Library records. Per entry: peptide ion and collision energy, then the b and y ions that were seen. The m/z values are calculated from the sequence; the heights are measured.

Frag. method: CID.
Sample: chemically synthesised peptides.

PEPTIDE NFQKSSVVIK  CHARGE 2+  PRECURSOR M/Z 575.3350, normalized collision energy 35
260.197 16 y2
262.119 15 b2
273.186 1 y5^2+
359.265 9 y3
380.750 3 y7^2+
390.177 32 b3
396.206 2 b7^2+
444.779 41 y8^2+
458.334 8 y4
502.282 6 b9^2+
518.272 32 b4
518.313 32 y9^2+
545.366 18 y5
605.304 5 b5
632.398 61 y6
692.336 2 b6
760.493 56 y7
791.405 26 b7
888.551 100 y8
890.473 42 b8
1003.557 27 b9
1035.620 1 y9

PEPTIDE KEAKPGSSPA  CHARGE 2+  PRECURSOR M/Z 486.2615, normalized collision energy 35
187.108 30 y2
258.145 7 b2
274.140 5 y3
322.174 1 y7^2+
329.182 8 b3
349.695 6 b7^2+
361.172 2 y4
418.193 4 y5
422.214 5 y9^2+
441.738 34 b9^2+
457.277 46 b4
515.246 27 y6
554.330 4 b5
611.351 4 b6
643.341 15 y7
698.383 5 b7
714.378 51 y8
785.415 65 b8
843.421 100 y9

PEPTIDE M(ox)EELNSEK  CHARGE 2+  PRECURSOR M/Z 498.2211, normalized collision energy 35
147.113 7 y1
239.119 1 y4^2+
276.155 10 y2
277.085 29 b2
360.182 4 y6^2+
363.187 27 y3
406.128 51 b3
424.703 8 y7^2+
477.230 49 y4
519.212 11 b4
590.314 65 y5
633.255 14 b5
719.357 100 y6
720.287 41 b6
848.400 18 y7
849.329 15 b7

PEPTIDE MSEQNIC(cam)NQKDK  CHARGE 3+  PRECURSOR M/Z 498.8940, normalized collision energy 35
147.113 1 y1
195.621 1 y3^2+
219.080 4 b2
262.140 1 y2
316.672 1 y5^2+
348.122 1 b3
390.235 1 y3
396.687 4 y6^2+
453.229 3 y7^2+
476.181 1 b4
510.251 6 y8^2+
518.293 1 y4
574.280 7 y9^2+
590.224 1 b5
617.271 1 b10^2+
632.336 1 y5
638.801 31 y10^2+
674.785 5 b11^2+
682.317 100 y11^2+
703.308 1 b6
792.367 2 y6
863.339 1 b7
905.451 1 y7
977.382 1 b8
1019.494 1 y8
1105.440 1 b9
1147.552 1 y9

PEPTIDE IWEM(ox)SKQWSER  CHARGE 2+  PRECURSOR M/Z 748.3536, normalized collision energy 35
300.171 32 b2
353.169 4 y5^2+
391.194 35 y3
396.191 13 b6^2+
417.217 8 y6^2+
429.213 32 b3
460.221 11 b7^2+
534.251 30 y8^2+
553.260 8 b8^2+
576.249 27 b4
577.273 98 y4
598.772 68 y9^2+
661.298 15 b10^2+
663.281 27 b5
691.812 100 y10^2+
705.331 92 y5
791.376 10 b6
833.426 23 y6
919.434 24 b7
920.458 62 y7
1067.494 30 y8
1105.514 24 b8
1192.546 4 b9
1196.536 53 y9
1321.588 27 b10

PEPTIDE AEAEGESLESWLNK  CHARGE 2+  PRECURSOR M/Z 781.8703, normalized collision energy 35
261.156 18 y2
272.124 9 b3
374.240 26 y3
401.167 16 b4
445.243 1 y7^2+
458.188 6 b5
553.280 2 y9^2+
560.319 41 y4
587.231 27 b6
646.312 10 y11^2+
647.351 100 y5
674.263 20 b7
681.830 79 y12^2+
746.352 6 y13^2+
776.394 12 y6
787.347 5 b8
889.478 39 y7
916.389 40 b9
976.510 87 y8
1003.421 26 b10
1105.552 17 y9
1162.574 81 y10
1189.501 20 b11
1291.616 21 y11
1302.585 32 b12
1362.654 13 y12
1416.628 18 b13

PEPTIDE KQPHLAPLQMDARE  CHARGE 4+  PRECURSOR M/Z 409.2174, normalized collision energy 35
129.084 3 b2^2+
148.060 3 y1
164.429 1 b4^3+
188.103 1 y3^2+
202.124 1 b5^3+
245.616 4 y4^2+
257.161 1 b2
258.154 1 b7^3+
295.848 3 b8^3+
302.682 1 b5^2+
304.162 2 y2
311.137 18 y5^2+
338.200 2 b6^2+
338.535 100 b9^3+
354.214 1 b3
375.166 17 y6^2+
375.199 17 y3
382.215 6 b10^3+
386.727 17 b7^2+
420.557 7 b11^3+
427.552 1 y11^3+
443.269 53 b8^2+
444.236 32 b12^3+
459.903 1 y12^3+
480.234 1 y8^2+
490.226 46 y4
491.272 11 b4
496.270 4 b13^3+
502.589 1 y13^3+
507.298 78 b9^2+
515.753 1 y9^2+
572.818 5 b10^2+
604.357 1 b5
621.266 60 y5
630.332 1 b11^2+
675.394 1 b6
689.351 1 y12^2+
749.325 1 y6
772.446 1 b7
885.531 1 b8
959.461 1 y8
1013.589 1 b9

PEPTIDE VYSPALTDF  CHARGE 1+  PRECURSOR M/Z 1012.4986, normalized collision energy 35
281.113 1 y2
350.171 1 b3
382.161 1 y3
447.224 1 b4
495.245 3 y4
518.261 5 b5
566.282 1 y5
631.345 31 b6
663.335 100 y6
732.393 24 b7
750.367 52 y7
847.420 31 b8
913.430 1 y8

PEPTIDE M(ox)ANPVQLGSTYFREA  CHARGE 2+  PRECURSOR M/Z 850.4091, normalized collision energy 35
333.123 17 b3
375.199 13 y3
430.175 2 b4
437.209 3 y7^2+
522.261 22 y9^2+
522.267 22 y4
529.244 16 b5
586.291 4 y10^2+
635.825 1 y11^2+
657.302 27 b6
684.351 23 y12^2+
685.330 32 y5
741.364 47 b13^2+
741.373 47 y13^2+
770.387 54 b7
776.891 24 y14^2+
786.378 24 y6
805.885 52 b14^2+
827.408 19 b8
873.410 18 y7
914.440 9 b9
930.432 100 y8
1015.488 11 b10
1043.516 54 y9
1171.574 54 y10
1178.551 13 b11
1270.643 4 y11
1325.620 11 b12
1367.695 72 y12
1481.721 13 b13
1481.738 13 y13
1552.775 1 y14

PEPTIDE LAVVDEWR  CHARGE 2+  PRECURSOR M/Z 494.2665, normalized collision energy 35
175.119 3 y1
185.128 41 b2
284.197 36 b3
303.138 1 y4^2+
352.672 1 y5^2+
361.198 15 y2
383.265 23 b4
402.206 45 y6^2+
437.725 2 y7^2+
490.241 1 y3
605.268 68 y4
627.335 6 b6
704.336 95 y5
803.405 100 y6
813.414 4 b7
874.442 8 y7

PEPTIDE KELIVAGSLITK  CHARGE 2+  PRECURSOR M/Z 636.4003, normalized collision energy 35
248.160 19 y2
258.145 19 b2
356.224 4 b7^2+
361.245 8 y3
371.229 17 b3
399.740 1 b8^2+
451.289 1 y9^2+
456.282 8 b9^2+
474.329 5 y4
484.313 33 b4
512.824 1 b10^2+
561.361 8 y5
563.348 6 b11^2+
572.353 3 y11^2+
583.381 38 b5
618.382 92 y6
654.419 26 b6
689.419 81 y7
711.440 4 b7
788.488 100 y8
798.472 4 b8
901.572 38 y9
911.556 13 b9
1014.656 45 y10
1024.640 35 b10
1125.688 20 b11
1143.698 52 y11